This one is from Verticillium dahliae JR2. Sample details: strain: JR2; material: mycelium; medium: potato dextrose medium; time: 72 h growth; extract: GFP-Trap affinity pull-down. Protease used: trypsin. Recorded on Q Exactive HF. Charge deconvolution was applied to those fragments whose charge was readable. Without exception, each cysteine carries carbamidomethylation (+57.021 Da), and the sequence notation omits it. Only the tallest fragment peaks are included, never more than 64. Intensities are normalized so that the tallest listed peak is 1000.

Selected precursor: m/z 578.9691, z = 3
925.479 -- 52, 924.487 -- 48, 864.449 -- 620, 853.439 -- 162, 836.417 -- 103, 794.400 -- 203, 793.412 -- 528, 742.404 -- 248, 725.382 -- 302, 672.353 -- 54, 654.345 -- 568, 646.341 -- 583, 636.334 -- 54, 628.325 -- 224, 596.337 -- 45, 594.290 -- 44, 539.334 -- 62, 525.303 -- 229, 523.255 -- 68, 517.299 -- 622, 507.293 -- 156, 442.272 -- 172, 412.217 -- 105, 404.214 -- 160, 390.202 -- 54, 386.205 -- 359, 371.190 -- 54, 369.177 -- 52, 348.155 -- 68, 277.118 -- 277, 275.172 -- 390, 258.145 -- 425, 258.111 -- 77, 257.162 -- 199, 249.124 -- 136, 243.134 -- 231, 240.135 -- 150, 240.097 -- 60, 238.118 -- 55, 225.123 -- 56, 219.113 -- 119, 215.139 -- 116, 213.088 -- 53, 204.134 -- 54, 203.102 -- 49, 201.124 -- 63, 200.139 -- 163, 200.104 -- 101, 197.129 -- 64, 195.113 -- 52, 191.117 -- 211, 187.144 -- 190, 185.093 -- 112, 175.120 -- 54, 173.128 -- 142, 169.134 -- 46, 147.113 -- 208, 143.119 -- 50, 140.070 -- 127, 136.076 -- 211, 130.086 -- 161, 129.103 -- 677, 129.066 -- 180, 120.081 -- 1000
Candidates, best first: {"ETAKLEAQAFELEQK": "very strong, 99%"}
Modifications: none; Elemental formula: C76H123N19O27; Monoisotopic mass: 1733.8836 Da; Explained intensity: 77%; Taxon: Verticillium dahliae
Annotation:
- imm. F, 120.081
- y1-H2O, 129.103
- y1-NH3, 130.086
- y1, 147.113
- internal AF-CO, 191.117
- internal AQ, 200.104
- internal AK, 200.139
- a2, 203.102
- b2-H2O, 213.088
- internal LE-CO, 215.139
- internal AF, 219.113
- internal LE-H2O, 225.123
- internal EQ-H2O, 240.097
- internal LE, 243.134
- internal FE-CO, 249.124
- y2-H2O, 257.162
- internal EQ, 258.111
- y2-NH3, 258.145
- y2, 275.172
- internal FE, 277.118
- internal AFE, 348.155
- internal LEQ, 371.190
- y3-H2O, 386.205
- internal FEL, 390.202
- y3, 404.214
- b4-H2O, 412.217
- y4, 517.299
- b5-H2O, 525.303
- y5-H2O, 628.325
- y5, 646.341
- b6-H2O, 654.345
- b6, 672.353
- b7-H2O, 725.382
- y6, 793.412
- b8-H2O, 853.439
- y7, 864.449
- b9-H2O, 924.487